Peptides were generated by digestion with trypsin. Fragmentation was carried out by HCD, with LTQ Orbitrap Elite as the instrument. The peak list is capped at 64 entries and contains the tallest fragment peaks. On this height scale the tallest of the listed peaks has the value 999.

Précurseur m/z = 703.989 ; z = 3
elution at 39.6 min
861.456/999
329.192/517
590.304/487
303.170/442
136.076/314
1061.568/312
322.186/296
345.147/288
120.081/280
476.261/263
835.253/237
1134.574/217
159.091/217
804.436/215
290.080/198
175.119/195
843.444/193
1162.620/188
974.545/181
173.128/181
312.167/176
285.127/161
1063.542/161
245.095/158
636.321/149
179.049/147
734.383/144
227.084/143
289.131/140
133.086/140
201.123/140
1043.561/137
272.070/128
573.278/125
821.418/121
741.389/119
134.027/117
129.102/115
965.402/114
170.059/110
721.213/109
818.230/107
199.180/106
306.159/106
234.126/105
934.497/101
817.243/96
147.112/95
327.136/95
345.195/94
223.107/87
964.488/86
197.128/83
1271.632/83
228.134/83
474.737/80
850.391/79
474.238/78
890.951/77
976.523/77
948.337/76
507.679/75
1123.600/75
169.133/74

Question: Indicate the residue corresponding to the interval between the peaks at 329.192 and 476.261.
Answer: The step is 147.069; phenylalanine (F) has residue mass 147.068 and matches it.

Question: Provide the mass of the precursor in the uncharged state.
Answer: Neutral mass = 3 × (m/z − 1.00728) = 2108.945 Da.

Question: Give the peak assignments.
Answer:
y1 +R	175.12
y3 +PG	329.19
y4 +F	476.26
y5 +N	590.30
y7 +TL	804.44
y8 +G	861.46
y9 +L	974.55
y10 +S	1061.57
y11 +T	1162.62
b2 +C[Carbamidomethyl]Q[Deamidated]	290.08
b7	721.21
b8 +N	835.25
b9 +L	948.34
y3-NH3	312.17
y5-NH3	573.28
y8-H2O	843.44
y10-H2O	1043.56
b2-H2O	272.07
b8-H2O	817.24
b8-NH3	818.23
int. SL-CO	173.13
int. SL	201.12
int. NL	228.13
imm F	120.08

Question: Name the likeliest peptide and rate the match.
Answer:
- C[Carbamidomethyl]Q[Deamidated]GSGDDNLTSLGTLNFPGR	95%